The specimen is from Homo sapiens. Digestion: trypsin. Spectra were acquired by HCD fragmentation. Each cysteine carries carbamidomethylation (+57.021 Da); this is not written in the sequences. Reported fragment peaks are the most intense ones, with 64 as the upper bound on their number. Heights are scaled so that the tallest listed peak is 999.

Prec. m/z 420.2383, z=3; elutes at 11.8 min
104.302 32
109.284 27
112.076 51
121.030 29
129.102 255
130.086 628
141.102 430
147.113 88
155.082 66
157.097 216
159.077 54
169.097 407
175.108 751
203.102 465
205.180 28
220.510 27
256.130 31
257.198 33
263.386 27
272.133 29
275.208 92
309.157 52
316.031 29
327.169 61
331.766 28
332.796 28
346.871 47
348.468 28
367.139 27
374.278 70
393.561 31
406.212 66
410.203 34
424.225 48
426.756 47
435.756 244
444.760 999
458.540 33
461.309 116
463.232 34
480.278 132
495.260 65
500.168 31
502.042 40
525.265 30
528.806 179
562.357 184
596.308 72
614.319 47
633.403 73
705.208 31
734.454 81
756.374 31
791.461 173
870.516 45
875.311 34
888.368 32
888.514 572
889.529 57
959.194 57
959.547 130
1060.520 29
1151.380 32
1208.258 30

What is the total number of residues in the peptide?
Number of residues: 13.

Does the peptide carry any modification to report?
Nope.

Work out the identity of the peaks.
129.10,y1-H2O
130.09,y1-NH3
141.10,int. PA-CO
147.11,y1
155.08,int. PG
159.08,int. GT
169.10,int. PA
175.11,a2
203.10,b2
256.13,int. PGT
257.20,y2-H2O
275.21,y2
374.28,y3
435.76,y9-H2O^2+
444.76,y9^2+
461.31,y4
480.28,y10^2+
525.27,b6
528.81,y11^2+
562.36,y5
791.46,y8
888.51,y9
959.55,y10

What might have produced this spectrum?
  TTPAPGTATSVKK [0.99]

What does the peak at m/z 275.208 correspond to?
m/z 275.208 is y2: the last 2 residues (KK), charge 1+.

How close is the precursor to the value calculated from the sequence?
We calculate m/z 420.2382, so the error is +0.2 ppm.